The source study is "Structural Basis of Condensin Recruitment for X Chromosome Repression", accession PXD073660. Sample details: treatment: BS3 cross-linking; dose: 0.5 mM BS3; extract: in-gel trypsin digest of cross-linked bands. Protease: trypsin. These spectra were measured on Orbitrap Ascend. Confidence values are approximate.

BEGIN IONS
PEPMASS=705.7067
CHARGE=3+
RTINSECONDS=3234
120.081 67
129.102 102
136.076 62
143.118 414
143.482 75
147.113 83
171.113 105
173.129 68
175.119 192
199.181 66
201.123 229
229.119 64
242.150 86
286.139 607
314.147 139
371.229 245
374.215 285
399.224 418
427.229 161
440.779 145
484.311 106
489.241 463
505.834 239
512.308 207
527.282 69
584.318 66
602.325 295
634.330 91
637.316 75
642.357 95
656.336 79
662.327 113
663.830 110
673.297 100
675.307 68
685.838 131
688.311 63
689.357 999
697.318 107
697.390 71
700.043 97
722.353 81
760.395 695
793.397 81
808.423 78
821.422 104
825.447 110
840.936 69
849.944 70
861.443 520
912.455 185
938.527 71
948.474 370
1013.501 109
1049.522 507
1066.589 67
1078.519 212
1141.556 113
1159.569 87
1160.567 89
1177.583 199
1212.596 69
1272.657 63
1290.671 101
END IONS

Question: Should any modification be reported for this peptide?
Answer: None.

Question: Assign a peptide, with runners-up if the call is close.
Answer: GIDIINAQLQTSTASIDAQR (99%)

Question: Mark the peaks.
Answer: 689.357 is y6+, 760.395 is y7+, 286.139 is b3+, 861.443 is y8+, 1049.522 is y10+, 489.241 is y4+, 399.224 is b4+, 143.118 is a2+, 948.474 is y9+, 602.325 is y5+, 374.215 is y3+, 371.229 is a4+, 201.123 is internal SI, 512.308 is b5+, 1177.583 is y11+, 175.119 is y1+, 427.229 is internal INAQ, 314.147 is internal NAQ, 825.447 is b8+, 484.311 is a5+, 171.113 is b2+, 1290.671 is y12+, 1160.567 is y11-H2O+ isotope, 1159.569 is y11-H2O+, 242.150 is internal QL, 793.397 is y15-H2O++, 808.423 is b8-NH3+, 938.527 is b9+, 697.390 is b7+, 849.944 is y16-H2O++, 173.129 is internal SI-CO, 1066.589 is b10+, 584.318 is y5-H2O+, 229.119 is internal ID, 1272.657 is y12-H2O+

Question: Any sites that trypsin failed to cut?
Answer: None.

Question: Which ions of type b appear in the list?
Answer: b2, b3, b4, b5, b7, b8, b9 and b10.

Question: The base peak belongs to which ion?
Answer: The peak at m/z 689.357 comes from y6+, that is, the last 6 residues (SIDAQR), charge 1+.